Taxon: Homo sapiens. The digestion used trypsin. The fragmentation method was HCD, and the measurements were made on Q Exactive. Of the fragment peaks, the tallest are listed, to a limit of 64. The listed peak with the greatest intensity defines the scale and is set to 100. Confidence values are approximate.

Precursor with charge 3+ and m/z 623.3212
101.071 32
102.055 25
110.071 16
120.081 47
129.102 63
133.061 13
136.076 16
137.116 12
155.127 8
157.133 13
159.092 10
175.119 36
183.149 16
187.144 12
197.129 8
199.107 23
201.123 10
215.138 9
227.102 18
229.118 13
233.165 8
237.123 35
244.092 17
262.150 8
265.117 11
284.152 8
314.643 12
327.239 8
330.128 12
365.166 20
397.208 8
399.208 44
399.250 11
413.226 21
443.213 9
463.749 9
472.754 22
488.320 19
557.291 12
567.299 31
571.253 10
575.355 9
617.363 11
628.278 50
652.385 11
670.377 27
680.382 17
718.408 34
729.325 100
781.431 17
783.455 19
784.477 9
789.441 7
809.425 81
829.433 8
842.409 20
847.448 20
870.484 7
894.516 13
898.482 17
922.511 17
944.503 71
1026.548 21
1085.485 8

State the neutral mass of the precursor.
1866.942 Da, calculated as (m/z − 1.00728) × 3.

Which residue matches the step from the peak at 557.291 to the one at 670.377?
gap=113.086; residue=leucine or isoleucine (L/I); residue mass=113.084

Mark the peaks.
imm. Q 101.071 | imm. H 110.071 | y1 175.119 | y2 262.150 | y6^2+ 314.643 | b3 327.239 | VDD internal 330.128 | y7^2+ 365.166 | y3 399.208 | VDDL internal 443.213 | b5 557.291 | y5 571.253 | y6 628.278 | b6 670.377 | y7 729.325 | b7 783.455 | y8 842.409 | a8 870.484 | b8 898.482 | b9 1026.548 | y10 1085.485

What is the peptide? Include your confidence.
KVVDDLLDQITGGDHSR - 99%

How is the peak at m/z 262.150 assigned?
m/z 262.150 = y2; the last 2 residues (SR), charge 1+.

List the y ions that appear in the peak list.
y1, y2, y3, y5, y6, y7, y8 and y10.

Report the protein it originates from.
Bromodomain-containing protein 9 (BRD9, Q9H8M2), residues 438 to 454.